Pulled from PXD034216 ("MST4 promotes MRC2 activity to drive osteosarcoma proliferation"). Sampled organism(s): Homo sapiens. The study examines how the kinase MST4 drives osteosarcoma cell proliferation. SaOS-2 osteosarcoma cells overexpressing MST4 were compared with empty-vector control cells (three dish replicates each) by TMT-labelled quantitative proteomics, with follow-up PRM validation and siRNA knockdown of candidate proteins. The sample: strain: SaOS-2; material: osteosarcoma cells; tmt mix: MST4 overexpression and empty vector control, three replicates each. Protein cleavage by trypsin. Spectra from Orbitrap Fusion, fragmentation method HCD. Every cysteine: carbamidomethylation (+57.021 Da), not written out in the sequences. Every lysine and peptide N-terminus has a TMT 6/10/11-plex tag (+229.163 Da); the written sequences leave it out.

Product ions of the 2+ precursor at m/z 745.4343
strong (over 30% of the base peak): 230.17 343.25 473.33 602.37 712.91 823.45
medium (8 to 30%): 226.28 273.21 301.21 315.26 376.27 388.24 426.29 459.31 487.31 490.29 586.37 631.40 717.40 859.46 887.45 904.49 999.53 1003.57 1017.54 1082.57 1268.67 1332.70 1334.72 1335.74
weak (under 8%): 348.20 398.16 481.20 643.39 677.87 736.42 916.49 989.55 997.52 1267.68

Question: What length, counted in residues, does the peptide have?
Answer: 11 residues long.

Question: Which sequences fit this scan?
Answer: ASVVGTDGTPK
ID confidence: 99%
Competing matches: none found

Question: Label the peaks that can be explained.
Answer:
  376.27 y1
  473.33 y2
  631.40 y4
  904.49 y7
  1003.57 y8
  301.21 b1
  388.24 b2
  487.31 b3
  586.37 b4
  859.46 b7
  916.49 b8
  1017.54 b9
  999.53 b9-H2O
  273.21 a1
  459.31 a3
  736.42 prec-H2O^2+
  230.17 intact tag

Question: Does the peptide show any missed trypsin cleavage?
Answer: None present.